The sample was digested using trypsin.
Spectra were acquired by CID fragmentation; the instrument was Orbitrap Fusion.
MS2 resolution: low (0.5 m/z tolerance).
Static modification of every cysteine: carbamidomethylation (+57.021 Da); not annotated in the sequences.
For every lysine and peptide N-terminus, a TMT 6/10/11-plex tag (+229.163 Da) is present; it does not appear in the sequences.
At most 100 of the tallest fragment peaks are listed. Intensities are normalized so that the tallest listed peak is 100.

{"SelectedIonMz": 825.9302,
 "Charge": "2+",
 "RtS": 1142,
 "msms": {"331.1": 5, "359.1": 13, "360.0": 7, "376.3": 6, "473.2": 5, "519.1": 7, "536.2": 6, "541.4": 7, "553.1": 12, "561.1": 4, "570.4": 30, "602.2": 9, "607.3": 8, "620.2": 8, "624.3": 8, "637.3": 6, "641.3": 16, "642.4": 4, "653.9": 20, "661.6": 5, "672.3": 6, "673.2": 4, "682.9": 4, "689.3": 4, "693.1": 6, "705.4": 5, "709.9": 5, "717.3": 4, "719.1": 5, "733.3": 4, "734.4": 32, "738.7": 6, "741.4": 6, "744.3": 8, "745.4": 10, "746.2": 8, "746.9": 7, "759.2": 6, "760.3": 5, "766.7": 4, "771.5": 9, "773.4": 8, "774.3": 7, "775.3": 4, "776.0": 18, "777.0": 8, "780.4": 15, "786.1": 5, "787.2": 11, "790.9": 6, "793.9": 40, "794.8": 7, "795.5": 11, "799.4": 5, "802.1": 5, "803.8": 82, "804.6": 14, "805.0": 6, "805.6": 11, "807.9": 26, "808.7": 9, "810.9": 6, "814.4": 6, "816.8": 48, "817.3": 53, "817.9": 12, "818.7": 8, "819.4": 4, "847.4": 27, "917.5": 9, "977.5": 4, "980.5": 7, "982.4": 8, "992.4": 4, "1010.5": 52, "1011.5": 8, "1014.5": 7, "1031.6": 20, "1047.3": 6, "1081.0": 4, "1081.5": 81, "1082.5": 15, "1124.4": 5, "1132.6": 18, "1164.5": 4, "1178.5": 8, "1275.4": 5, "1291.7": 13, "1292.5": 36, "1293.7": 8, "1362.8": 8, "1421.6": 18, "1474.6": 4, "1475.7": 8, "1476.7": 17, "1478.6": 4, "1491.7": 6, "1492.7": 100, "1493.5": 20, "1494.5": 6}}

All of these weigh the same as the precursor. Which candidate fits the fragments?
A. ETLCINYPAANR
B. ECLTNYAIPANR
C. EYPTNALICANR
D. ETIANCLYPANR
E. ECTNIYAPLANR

Option E. Matches (b and y ions) = 8 for A, 15 for B, 8 for C, 9 for D and 20 for E.

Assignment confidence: firm
Peak annotations: {"1081.5": "b7", "817.3": "parent-18^2+", "1010.5": "b6", "1292.5": "y11", "734.4": "b4", "570.4": "y5", "847.4": "b5", "1031.6": "y9", "1132.6": "y10", "1476.7": "b11", "641.3": "y6", "1082.5": "b7 isotope", "1291.7": "b9", "359.1": "b1", "553.1": "y5-17", "917.5": "y8", "602.2": "b3-18", "1011.5": "b6 isotope", "620.2": "b3", "624.3": "y6-17", "982.4": "a6", "1362.8": "b10", "1178.5": "b8", "1293.7": "y11 isotope", "1014.5": "y9-17", "519.1": "b2", "473.2": "y4", "331.1": "a1", "717.3": "b4-17", "819.4": "a5", "992.4": "b6-18", "642.4": "y6 isotope"}